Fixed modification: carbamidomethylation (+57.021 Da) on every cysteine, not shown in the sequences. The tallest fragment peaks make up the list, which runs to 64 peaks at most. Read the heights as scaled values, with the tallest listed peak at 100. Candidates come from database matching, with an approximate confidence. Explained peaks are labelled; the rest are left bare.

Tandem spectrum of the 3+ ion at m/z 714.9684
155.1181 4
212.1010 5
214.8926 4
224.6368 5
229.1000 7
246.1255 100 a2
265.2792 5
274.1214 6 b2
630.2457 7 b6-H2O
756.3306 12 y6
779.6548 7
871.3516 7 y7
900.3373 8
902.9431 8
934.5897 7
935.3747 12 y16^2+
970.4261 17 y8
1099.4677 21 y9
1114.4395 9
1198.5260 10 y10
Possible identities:
  CITDGTHCVEVDACNTYK (90%)
Mods: only the fixed ones
Theoretical neutral mass: 2141.8816 Da
Precursor mass error: +0.8 ppm
Explained intensity: 74%
Cleavages seen: 6 of 17
Measured neutral mass: 2141.883 Da
Residues the ladder does not order: C1-I2, T3-C8, A13-K18

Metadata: Sampled organism(s): Paramecium tetraurelia. The proteins had been digested by trypsin. MS/MS acquired on timsTOF Pro 2.